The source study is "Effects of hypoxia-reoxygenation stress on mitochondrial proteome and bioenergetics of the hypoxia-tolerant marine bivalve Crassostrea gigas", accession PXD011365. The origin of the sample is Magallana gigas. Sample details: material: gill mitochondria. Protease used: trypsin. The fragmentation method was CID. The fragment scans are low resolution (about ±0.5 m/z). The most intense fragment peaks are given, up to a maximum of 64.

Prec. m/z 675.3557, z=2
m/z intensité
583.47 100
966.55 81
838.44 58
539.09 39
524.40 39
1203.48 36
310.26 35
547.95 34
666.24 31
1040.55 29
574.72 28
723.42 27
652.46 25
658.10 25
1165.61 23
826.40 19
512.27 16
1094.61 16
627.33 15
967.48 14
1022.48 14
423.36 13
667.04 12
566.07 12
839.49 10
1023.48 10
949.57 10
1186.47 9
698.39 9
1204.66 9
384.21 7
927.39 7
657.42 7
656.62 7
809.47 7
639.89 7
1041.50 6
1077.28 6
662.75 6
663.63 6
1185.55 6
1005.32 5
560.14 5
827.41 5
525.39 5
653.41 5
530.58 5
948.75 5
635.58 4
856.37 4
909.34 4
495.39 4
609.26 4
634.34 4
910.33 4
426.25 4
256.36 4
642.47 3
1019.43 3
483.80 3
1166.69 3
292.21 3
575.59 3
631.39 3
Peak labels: 292.21 -> y2-H2O+ | 310.26 -> y2+ | 384.21 -> b4+ | 423.36 -> y3+ | 483.80 -> y8++ | 495.39 -> b5-NH3+ | 512.27 -> b5+ | 524.40 -> y4+ | 525.39 -> y4+ iso1 | 547.95 -> y9++ | 583.47 -> y10++ | 609.26 -> b6-H2O+ | 627.33 -> b6+ | 634.34 -> y5-H2O+ | 639.89 -> y11++ | 652.46 -> y5+ | 653.41 -> y5+ iso1 | 666.24 -> precursor-H2O++ | 698.39 -> b7+ | 723.42 -> y6+ | 809.47 -> b8-NH3+ | 826.40 -> b8+ | 827.41 -> b8+ iso1 | 838.44 -> y7+ | 839.49 -> y7+ iso1 | 927.39 -> b9+ | 949.57 -> y8-NH3+ | 966.55 -> y8+ | 967.48 -> y8+ iso1 | 1022.48 -> b10-H2O+ | 1023.48 -> b10-H2O+ iso1 | 1040.55 -> b10+ | 1041.50 -> b10+ iso1 | 1094.61 -> y9+ | 1165.61 -> y10+ | 1166.69 -> y10+ iso1 | 1185.55 -> b11-H2O+ | 1203.48 -> b11+ | 1204.66 -> b11+ iso1
Sequences that fit:
- ALAQQDAQTLYK	99%
Formula: C59H96N16O20